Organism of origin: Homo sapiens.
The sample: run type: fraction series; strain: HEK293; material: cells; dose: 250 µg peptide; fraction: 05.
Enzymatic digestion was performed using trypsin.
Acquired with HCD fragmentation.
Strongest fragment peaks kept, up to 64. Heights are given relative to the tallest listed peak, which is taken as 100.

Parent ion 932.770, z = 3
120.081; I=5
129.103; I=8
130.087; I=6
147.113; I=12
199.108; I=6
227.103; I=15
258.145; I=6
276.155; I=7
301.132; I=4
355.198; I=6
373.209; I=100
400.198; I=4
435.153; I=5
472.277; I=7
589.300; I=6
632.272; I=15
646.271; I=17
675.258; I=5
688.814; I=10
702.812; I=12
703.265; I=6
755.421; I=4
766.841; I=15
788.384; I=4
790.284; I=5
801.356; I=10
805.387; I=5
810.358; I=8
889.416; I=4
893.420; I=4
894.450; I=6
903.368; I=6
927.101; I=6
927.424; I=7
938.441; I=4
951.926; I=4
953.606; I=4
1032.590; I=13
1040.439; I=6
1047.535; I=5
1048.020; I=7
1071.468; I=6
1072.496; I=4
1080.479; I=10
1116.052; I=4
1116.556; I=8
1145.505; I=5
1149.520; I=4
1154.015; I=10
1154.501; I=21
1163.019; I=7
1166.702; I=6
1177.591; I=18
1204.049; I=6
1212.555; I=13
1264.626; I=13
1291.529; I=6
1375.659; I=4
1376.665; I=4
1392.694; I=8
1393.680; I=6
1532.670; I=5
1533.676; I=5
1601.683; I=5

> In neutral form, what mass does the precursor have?
Subtract 1.00728 from the m/z and multiply the result by 3: 2795.288 Da.

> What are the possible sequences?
{"MSSEMHSLHNHLQSPWSTSFVPEK": "99%"}

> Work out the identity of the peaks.
y3 373.209, b20-NH3^2+ 1154.501, y10 1177.591, b11^2+ 646.271, b13^2+ 766.841, int. PE 227.103, b21^2+ 1212.555, y11 1264.626, y1 147.113, b12^2+ 702.812, b14-H2O^2+ 801.356, b20-H2O^2+ 1154.015, b19-H2O^2+ 1080.479, b14^2+ 810.358, y12 1392.694, y19^2+ M+1 1116.556, y1-H2O 129.103, y2 276.155, y4 472.277, b20^2+ 1163.019, b6 703.265, y2-H2O 258.145, y8 894.450, int. PE-CO 199.108, b9 1040.439, y1-NH3 130.087, y3-H2O 355.198, parent-NH3^3+ 927.101, y10^2+ 589.300, b8 903.368, b11 1291.529, b21-NH3^2+ 1204.049, b13 M+1 1533.676, imm. F 120.081, b13 1532.670, y18^2+ 1047.535, b7 790.284, a6 675.258, b14-H2O 1601.683, b4 435.153, b16^2+ 951.926, y19^2+ 1116.052, y12-NH3 M+1 1376.665, y12-NH3 1375.659

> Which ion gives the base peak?
It is y3 at m/z 373.209: the last 3 residues (PEK), charge 1+.

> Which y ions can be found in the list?
y1, y2, y3, y4, y8, y10, y11, y12, y18 and y19.

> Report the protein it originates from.
ORC ubiquitin ligase 1 (OBI1, Q5W0B1), residues 675 to 698.

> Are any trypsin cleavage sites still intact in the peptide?
Zero missed sites.